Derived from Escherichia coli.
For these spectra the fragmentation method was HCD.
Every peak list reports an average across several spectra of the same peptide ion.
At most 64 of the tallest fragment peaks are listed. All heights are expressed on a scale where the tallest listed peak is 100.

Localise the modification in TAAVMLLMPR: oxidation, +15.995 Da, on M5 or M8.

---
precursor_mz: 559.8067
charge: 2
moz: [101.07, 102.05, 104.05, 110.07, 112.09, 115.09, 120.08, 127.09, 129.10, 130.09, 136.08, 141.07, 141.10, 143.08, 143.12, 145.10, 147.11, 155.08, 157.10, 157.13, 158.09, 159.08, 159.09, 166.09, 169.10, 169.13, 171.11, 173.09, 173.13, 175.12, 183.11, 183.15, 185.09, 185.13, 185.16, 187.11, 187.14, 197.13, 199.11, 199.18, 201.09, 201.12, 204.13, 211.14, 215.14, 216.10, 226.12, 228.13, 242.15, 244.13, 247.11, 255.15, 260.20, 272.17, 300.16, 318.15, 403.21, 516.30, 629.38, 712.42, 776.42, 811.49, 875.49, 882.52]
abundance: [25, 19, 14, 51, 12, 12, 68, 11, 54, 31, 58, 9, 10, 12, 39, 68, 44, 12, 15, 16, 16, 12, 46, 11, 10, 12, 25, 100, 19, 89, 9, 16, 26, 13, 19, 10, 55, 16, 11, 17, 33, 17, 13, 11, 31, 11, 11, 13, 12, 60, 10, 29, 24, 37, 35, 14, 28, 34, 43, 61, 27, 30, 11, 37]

The modification is on M5: TAAVM(ox)LLMPR. What is seen for y3 at 403.21, y4 at 516.30 and y5 at 629.38 fits M5 and does not fit M8.

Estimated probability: 99%
Peaks accounted for: 104.05: Imm-M | 112.09: Imm-R-NH3 | 145.10: a2 | 155.08: b2-H2O | 158.09: y1-NH3 | 173.09: b2 | 175.12: y1 | 226.12: b3-H2O | 242.15: AAV internal | 244.13: b3 | 255.15: y2-NH3 | 272.17: y2 | 318.15: AVM(ox) internal | 403.21: y3 | 516.30: y4 | 629.38: y5 | 712.42: y6-CH4SO | 776.42: y6 | 811.49: y7-CH4SO | 875.49: y7 | 882.52: y8-CH4SO